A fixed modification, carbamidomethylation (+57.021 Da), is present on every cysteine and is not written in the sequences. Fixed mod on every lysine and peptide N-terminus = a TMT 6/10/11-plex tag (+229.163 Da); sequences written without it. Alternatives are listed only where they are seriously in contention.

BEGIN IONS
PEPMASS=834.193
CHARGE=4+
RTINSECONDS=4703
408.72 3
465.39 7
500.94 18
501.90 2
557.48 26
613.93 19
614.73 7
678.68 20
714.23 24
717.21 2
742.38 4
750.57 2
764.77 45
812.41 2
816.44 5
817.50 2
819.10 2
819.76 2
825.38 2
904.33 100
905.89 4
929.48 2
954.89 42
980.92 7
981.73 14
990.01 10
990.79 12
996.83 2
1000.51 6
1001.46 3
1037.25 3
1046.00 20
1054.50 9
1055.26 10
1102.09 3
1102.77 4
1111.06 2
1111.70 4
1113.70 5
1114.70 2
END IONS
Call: MGVEAVIALLEATPDTPACVVSLNGNHAVR, probability 90%
Modified residues: only the fixed ones; Monoisotopic mass: 3332.7424 Da; Explained intensity: 79%; Bond coverage: 9 of 29; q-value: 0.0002; Protein match: ATP-dependent 6-phosphofructokinase, platelet type (PFKP, Q01813); Residues: 325-354; Observed mass: 3332.743 Da; Residues the ladder does not order: M1-A5, P14-R30
Annotated peaks:
904.33,y17++
764.77,b13++
954.89,y18++
557.48,b9++
714.23,b12++
678.68,b11++
1046.00,y20-NH3++ or y20-H2O++
613.93,b10++
500.94,b8++
990.01,y19++
1054.50,y20++
1000.51,b8
1113.70,b9
816.44,b6
1001.46,b8 isotope
1102.09,y21-H2O++
717.21,b5
1111.06,y21++
1114.70,b9 isotope
817.50,b6 isotope
929.48,b7

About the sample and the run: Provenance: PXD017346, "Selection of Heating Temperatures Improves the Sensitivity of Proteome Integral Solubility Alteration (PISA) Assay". Sample from Homo sapiens. Conditions of this sample: material: cell line lysate. For digestion, trypsin was used. Instrument and fragmentation method: Orbitrap Fusion, CID. MS2 resolution: low (0.5 m/z tolerance).